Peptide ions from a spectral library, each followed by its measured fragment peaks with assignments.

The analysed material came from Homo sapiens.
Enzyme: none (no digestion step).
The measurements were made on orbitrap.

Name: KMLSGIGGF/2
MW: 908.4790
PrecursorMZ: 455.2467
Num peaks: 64
110.071 9
111.044 11
113.060 5
114.091 10
120.081 100 F immonium
123.080 4
129.102 27
132.102 5
133.086 25
136.076 46
137.060 5
141.102 4
143.118 7
153.102 9
155.070 7
159.113 45
166.086 82 y(1)
175.119 11
177.102 11
177.112 4
184.073 4
187.108 8
201.106 10
201.124 3
223.108 16 y(2)
227.176 5
233.129 4
240.135 4 internal LSG-H2O
248.034 3
258.145 3 internal LSG
277.034 6
280.129 4 y(3)
293.068 5
355.216 5 b(3)-H2O
360.912 3
365.290 4
367.079 4
368.081 18
373.226 3 b(3)
381.120 5
385.737 3
405.155 6
425.147 6
437.086 3
459.772 7
469.173 4
497.076 5
499.270 4 b(5)-H2O
517.280 15 b(5)
534.339 4
567.476 3
583.114 7
586.305 4
602.370 5 a(6)
630.364 5 b(6)
673.180 7
674.356 7
687.385 4 b(7)
727.460 5
770.467 22
787.492 16
901.507 7
1015.587 52
1178.650 45
Estimated confidence: 99%

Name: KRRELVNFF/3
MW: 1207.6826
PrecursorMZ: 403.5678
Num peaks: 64
110.071 8
111.044 1
113.060 1
114.091 2
115.075 1
120.081 100 F immonium
123.080 1
129.102 5
132.102 3
133.086 5
136.076 16
166.086 17 y(1)
170.117 4
171.149 2
188.071 2
192.066 2
203.081 2
249.160 2
257.101 2
263.166 3
267.117 1
271.182 1
271.681 2
303.145 2
327.724 1
328.222 3
333.534 2
333.705 2 b(5)-NH3²⁺
383.240 4 b(6)-NH3²⁺
384.201 1
400.199 3
400.266 1
405.228 4
410.227 3
413.276 2
421.219 2
426.265 2
440.262 7 b(7)-NH3²⁺
469.249 3
482.745 2
491.286 2
532.292 2 y(8)-NH3²⁺
536.294 1
553.319 4 b(4)-NH3
570.347 4 b(4)
638.409 4
666.404 1 b(5)-NH3
683.431 4 b(5)
737.476 10
752.443 1
754.503 16 a(6)
765.472 2 b(6)-NH3
782.498 8 b(6)
852.484 4
868.547 17 a(7)
879.518 2 b(7)-NH3
896.546 61 b(7)
932.531 4
936.486 4
950.485 8
998.590 7
1015.615 38
1025.601 2 b(8)-H2O
1179.700 2
Estimated confidence: 99%

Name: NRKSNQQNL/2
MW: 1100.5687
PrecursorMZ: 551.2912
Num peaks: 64
110.071 41
112.051 10
115.087 8
129.066 12
129.102 32
132.102 11 y(1)
187.108 10
201.124 11
203.081 9
212.092 15
225.098 10
226.083 12
227.033 9
227.114 17
229.118 15 y(2)-NH3
240.098 11
243.109 10
246.145 9 y(2)
254.125 22 b(2)-NH3
271.152 19 b(2)
294.145 8
309.177 17
333.670 10
339.154 13
347.175 12
347.667 10
356.180 13 b(6)-NH3²⁺
378.217 9
389.187 8
399.246 12 b(3)
419.717 10 b(7)-H2O²⁺
420.709 10
437.695 9
460.207 10
469.211 20
477.231 11 b(8)-NH3²⁺
477.721 27
486.256 16
494.285 24
494.770 22
495.258 27
542.318 15
555.300 12
583.296 26 b(5)-NH3
600.320 41 b(5)
617.347 9
700.385 43 a(6)
710.372 21 b(6)-H2O
711.353 16 b(6)-NH3
728.379 100 b(6)
745.407 81
805.360 19
822.392 37
828.443 32 a(7)
839.413 12 b(7)-NH3
856.441 45 b(7)
875.456 10
954.438 9
970.486 10 b(8)
971.467 51
987.459 54
1084.595 50
1100.544 79
1100.652 76
Estimated confidence: 99%

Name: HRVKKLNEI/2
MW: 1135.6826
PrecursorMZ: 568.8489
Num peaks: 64
110.071 100 H immonium
112.051 11
120.081 10
129.102 54
136.076 15
138.055 7
140.082 7
166.053 8
184.073 15
193.097 8
197.128 11
216.098 14 internal NE-CO
226.119 9
227.031 10
228.134 10 internal LN
243.134 21 y(2)-H2O
244.093 19 internal NE
277.141 20 b(2)-NH3
294.167 17 b(2)
303.145 11
311.146 13
325.216 14 b(5)²⁺
351.215 7
410.262 8
420.762 17
430.267 35 b(7)-NH3²⁺
438.246 8
494.295 12 b(8)-H2O²⁺
521.330 31 b(4)
535.310 9
538.356 14
559.841 7 precursor-H2O²⁺
649.427 36 b(5)
663.368 14
727.432 22 y(6)-NH3
727.471 10
734.515 47 a(6)
744.499 51 b(6)-H2O
762.510 62 b(6)
788.415 8
806.426 33
816.408 19
834.422 15
859.527 9 b(7)-NH3
876.551 56 b(7)
888.481 14
925.458 14
939.375 23
941.565 19
943.485 32
943.553 14
960.573 15
969.550 14
977.599 26 a(8)
988.565 44 b(8)-NH3
1005.595 81 b(8)
1023.612 83
1090.676 12
1101.658 15
1113.437 9
1119.599 8
1119.665 41
1136.691 96 precursor
1179.478 7
Estimated confidence: 99%